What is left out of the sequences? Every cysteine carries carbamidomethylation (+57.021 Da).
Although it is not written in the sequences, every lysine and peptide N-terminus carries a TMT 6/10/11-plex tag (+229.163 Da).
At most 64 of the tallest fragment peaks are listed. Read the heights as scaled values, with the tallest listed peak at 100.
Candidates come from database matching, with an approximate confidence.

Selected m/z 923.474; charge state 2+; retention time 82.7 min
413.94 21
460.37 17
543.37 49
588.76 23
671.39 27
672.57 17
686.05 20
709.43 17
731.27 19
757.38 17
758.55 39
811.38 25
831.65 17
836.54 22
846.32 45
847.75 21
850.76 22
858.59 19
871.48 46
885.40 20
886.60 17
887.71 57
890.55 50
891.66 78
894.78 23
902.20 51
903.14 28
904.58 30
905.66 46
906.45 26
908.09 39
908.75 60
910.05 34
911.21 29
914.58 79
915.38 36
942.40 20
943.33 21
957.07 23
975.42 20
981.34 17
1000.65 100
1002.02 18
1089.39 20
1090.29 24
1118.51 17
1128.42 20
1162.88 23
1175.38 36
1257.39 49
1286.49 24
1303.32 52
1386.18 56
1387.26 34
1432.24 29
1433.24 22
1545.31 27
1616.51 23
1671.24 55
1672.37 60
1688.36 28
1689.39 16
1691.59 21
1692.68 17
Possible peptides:
1. AIEQSIEQEEGLN(deam)R, 95%
PTMs: deamidation on N13; Calculated monoisotopic mass: 1844.9319 Da; Backbone bonds with an ion: 8 of 13; Protein match: Syntaxin-1B (STX1B, P61266); Species: Homo sapiens; Neutral mass: 1844.933 Da
Peak labels:
413.94 21 unknown
460.37 17 y4
543.37 49 b3
588.76 23 unknown
671.39 27 b4
672.57 17 unknown
686.05 20 unknown
709.43 17 unknown
731.27 19 unknown
757.38 17 unknown
758.55 39 b5
811.38 25 unknown
831.65 17 unknown
836.54 22 unknown
846.32 45 y7
847.75 21 unknown
850.76 22 unknown
858.59 19 unknown
871.48 46 b6
885.40 20 unknown
886.60 17 unknown
887.71 57 unknown
890.55 50 unknown
891.66 78 unknown
894.78 23 unknown
902.20 51 unknown
903.14 28 unknown
904.58 30 unknown
905.66 46 unknown
906.45 26 unknown
908.09 39 unknown
908.75 60 unknown
910.05 34 unknown
911.21 29 unknown
914.58 79 p-18^2+
915.38 36 unknown
942.40 20 unknown
943.33 21 unknown
957.07 23 unknown
975.42 20 y8
981.34 17 unknown
1000.65 100 b7
1002.02 18 unknown
1089.39 20 unknown
1090.29 24 unknown
1118.51 17 unknown
1128.42 20 b8
1162.88 23 unknown
1175.38 36 y10
1257.39 49 b9
1286.49 24 y11-17
1303.32 52 y11
1386.18 56 unknown
1387.26 34 unknown
1432.24 29 unknown
1433.24 22 unknown
1545.31 27 unknown
1616.51 23 unknown
1671.24 55 unknown
1672.37 60 unknown
1688.36 28 unknown
1689.39 16 unknown
1691.59 21 unknown
1692.68 17 unknown

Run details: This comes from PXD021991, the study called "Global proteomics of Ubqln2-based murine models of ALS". Organisms in this study: Homo sapiens and Mus musculus. Sample conditions: material: hippocampus; tmt channels: Ubqln2 knockout and wild type littermates mixed; method: TMT10-plex SPS-MS3, Orbitrap Fusion; fraction: 4. For digestion, trypsin was used. Fragmentation was done with CID. Fragment m/z values are accurate only to about 0.5.